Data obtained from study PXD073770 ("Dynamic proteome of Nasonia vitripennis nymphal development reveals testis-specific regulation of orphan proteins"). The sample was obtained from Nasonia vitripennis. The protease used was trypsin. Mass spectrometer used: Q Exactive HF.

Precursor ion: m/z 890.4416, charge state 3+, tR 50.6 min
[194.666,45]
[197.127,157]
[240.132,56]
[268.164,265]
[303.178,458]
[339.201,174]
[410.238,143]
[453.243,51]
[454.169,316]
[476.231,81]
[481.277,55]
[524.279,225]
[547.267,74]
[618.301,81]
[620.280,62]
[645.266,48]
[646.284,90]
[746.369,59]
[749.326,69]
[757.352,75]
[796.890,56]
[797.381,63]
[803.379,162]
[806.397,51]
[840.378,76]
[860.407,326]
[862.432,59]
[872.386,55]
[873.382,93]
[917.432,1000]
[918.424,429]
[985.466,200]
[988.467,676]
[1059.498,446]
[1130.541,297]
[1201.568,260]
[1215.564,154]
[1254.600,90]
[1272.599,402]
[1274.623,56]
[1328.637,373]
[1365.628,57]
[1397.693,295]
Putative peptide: EKLC[+57.0215]SMPVGGAAAPVAAAAGGGGAAAAEEK
Match probability: 0.90
Mods: carbamidomethylation on C4
Formula: C111H185N33O39S2
Intensity explained: 67%
Source protein: Large ribosomal subunit protein P2 (100118234, A0A7M7R037)
Residues: 60-89
Organism: Nasonia vitripennis
Measured neutral mass: 2668.303 Da
Residues the ladder does not order: E1-S5, P7-G10, P14-A18, G23-A25, A27-K30
Annotated peaks: 476.231 y(4) | 547.267 y(5) | 746.369 y(8) | 803.379 y(9) | 860.407 y(10) | 917.432 y(11) | 988.467 y(12) | 1397.693 y(17) | 618.301 b(5) | 749.326 b(6) | 1059.498 b(10) | 1130.541 b(11) | 1201.568 b(12) | 1272.599 b(13) | 240.132 b(2)-H2O | 985.466 b(9)-NH3 | 1254.600 b(13)-H2O | 796.890 b(17)-H2O^2 | 797.381 b(17)-NH3^2 | 197.127 internal PV | 268.164 internal APV | 339.201 internal AAPV | 410.238 internal PVAAA | 453.243 internal PVGGAA | 481.277 internal PVAAAA